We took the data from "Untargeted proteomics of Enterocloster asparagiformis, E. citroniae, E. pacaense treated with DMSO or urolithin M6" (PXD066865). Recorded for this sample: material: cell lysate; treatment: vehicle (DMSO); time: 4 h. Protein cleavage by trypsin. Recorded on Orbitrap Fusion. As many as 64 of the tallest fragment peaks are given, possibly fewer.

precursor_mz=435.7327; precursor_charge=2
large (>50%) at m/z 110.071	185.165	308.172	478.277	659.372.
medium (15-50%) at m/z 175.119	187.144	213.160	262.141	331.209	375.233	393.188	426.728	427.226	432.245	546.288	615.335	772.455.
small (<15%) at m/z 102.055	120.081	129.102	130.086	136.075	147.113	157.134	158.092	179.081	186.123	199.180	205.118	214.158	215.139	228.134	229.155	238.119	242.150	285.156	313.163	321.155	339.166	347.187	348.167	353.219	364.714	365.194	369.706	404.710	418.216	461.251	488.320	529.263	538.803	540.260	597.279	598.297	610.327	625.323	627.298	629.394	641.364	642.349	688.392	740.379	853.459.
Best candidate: (fo)-NLHFGVR
Reliability: 80%
Other contenders: something else (prob. 20%)
Matched peaks:
175.119  y1
331.209  y3
478.277  y4
615.335  y5
308.172  y5 2+
364.714  y6 2+
393.188  b3
540.260  b4
597.279  b5
158.092  y1-NH3
461.251  y4-NH3
238.119  b2-H2O
228.134  a2
365.194  a3
426.728  parent-H2O 2+
110.071  H immonium
120.081  F immonium
427.226  parent-H2O 2+ 13C